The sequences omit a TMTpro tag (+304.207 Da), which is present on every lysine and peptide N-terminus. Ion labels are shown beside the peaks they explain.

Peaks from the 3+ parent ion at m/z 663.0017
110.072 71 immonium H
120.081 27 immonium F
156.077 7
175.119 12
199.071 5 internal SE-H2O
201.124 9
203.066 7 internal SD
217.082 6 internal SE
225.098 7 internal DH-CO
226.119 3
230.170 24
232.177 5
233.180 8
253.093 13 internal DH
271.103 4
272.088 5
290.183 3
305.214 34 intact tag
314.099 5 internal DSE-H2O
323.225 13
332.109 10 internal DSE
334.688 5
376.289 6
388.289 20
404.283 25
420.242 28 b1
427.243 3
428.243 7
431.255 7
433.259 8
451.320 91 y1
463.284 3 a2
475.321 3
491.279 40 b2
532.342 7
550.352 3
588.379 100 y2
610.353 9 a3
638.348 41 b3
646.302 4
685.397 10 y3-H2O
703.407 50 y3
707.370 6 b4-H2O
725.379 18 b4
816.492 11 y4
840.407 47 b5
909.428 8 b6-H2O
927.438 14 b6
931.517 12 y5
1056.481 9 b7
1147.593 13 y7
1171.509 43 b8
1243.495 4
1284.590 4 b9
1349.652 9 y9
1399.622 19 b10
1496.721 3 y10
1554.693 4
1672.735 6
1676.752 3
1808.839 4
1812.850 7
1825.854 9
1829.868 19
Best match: DAFSDSEDIDHK (0.99)
Calculated monoisotopic mass: 1985.9827 Da
Matched intensity: 76%
Measured neutral mass: 1985.983 Da

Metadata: Taxon: Homo sapiens. Enzyme used for proteolysis: trypsin. Mass spectrometer used: Q Exactive HF-X. Fragments with a clear isotope pattern were recalculated as singly charged ions.